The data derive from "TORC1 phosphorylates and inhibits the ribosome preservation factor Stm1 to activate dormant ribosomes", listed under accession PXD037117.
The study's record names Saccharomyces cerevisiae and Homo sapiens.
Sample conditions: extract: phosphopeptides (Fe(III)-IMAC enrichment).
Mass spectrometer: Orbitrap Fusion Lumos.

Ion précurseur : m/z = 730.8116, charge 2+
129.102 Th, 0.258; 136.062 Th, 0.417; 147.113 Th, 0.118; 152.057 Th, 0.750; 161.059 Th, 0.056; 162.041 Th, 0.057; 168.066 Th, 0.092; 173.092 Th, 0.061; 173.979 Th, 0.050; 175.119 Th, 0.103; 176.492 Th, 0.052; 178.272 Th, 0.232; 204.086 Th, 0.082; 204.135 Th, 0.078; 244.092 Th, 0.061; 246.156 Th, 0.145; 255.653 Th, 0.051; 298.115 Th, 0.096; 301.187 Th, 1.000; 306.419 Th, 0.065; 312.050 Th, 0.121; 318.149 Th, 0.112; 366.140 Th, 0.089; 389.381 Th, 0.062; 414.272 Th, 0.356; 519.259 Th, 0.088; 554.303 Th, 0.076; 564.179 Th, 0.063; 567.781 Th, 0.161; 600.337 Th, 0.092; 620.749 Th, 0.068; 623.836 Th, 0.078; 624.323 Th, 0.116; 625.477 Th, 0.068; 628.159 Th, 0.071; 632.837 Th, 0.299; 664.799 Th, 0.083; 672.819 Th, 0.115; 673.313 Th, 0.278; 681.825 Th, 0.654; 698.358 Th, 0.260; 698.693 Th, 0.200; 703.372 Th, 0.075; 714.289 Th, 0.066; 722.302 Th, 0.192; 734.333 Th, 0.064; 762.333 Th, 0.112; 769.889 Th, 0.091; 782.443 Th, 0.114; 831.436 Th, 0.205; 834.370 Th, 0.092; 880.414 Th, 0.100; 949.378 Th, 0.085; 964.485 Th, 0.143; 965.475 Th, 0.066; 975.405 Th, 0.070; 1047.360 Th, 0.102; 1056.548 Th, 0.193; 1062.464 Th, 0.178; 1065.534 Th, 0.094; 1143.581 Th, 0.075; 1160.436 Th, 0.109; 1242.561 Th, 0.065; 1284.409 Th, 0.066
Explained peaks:
y3 301.187
precursor-H3PO4 2+ 681.825
y4 414.272
y1-H2O 129.102
precursor-NH3 2+ 722.302
b10-H3PO4 1062.464
y11-H3PO4 2+ 567.781
y1 147.113
y8-H3PO4 782.443
b10 1160.436
b9 1047.360
y8 880.414
b3-H3PO4 298.115
y10 1065.534
y6 600.337
b9-H3PO4 949.378
y2 204.135
b5-NH3 564.179
Best candidate: NNS[Phospho]GKS[Phospho]LADLPGK
Posterior probability: 0.99
Mods: phosphorylation on S3 and phosphorylation on S6
Molecular formula: C54H95N17O26P2
Monoisotopic mass: 1459.6109 Da
Precursor error: -1.6 ppm
Bonds covered: 7 of 12
Precursor neutral mass: 1459.609 Da